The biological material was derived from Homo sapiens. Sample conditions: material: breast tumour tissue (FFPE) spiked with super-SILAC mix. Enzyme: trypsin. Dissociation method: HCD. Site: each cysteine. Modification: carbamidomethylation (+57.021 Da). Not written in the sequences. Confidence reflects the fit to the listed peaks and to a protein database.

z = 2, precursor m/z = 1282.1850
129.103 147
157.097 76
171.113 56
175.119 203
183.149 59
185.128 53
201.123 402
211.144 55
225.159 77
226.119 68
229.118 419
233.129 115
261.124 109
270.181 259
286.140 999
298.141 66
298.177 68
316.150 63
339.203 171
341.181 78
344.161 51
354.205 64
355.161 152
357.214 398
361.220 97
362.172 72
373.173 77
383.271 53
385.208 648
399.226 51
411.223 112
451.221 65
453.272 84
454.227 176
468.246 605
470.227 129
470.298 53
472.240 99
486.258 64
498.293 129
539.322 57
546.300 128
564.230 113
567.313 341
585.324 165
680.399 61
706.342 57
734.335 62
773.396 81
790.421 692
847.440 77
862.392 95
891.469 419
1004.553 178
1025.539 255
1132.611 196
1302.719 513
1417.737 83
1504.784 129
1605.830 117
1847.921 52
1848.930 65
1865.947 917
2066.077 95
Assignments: 175.12 y1 +R, 361.22 y3 +SV, 546.30 y5 +GQ, 790.42 y7 +PF, 891.47 y8 +T, 1004.55 y9 +I, 1132.61 y10 +Q, 1302.72 y12 +GL, 1417.74 y13 +N(+0.98), 1504.78 y14 +S, 1605.83 y15 +T, 1865.95 y17 +PY, 229.12 b2 +DI, 286.14 b3 +G, 385.21 b4 +V, 498.29 b5 +I, 585.32 b6 +S, 773.40 y7-NH3, 1847.92 y17-H2O, 1848.93 y17-NH3, 567.31 b6-H2O, 680.40 b7-H2O, 201.12 a2, 357.21 a4, 470.30 a5, 129.10 internal GV-CO, 157.10 internal GV, 171.11 internal IG, 183.15 internal LP-CO, 211.14 internal LP, 233.13 internal PY-CO, 261.12 internal PY, 270.18 internal IGV, 298.18 internal SLP, 344.16 internal PYT-H2O, 362.17 internal PYT, 373.17 internal SN(+0.98)GL, 564.23 internal PYTSN(+0.98)
Sequences that fit:
* DIGVISLPYTSN(+0.98)GLQITPFGQSVR, probability 99%
PTMs: deamidation on N12
Elemental formula: C115H183N29O37
Matched intensity: 75%
Backbone bonds with an ion: 17 of 23
Protein match: Mucin-6 (MUC6, Q6W4X9)
Organism: Homo sapiens
Precursor neutral mass: 2562.355 Da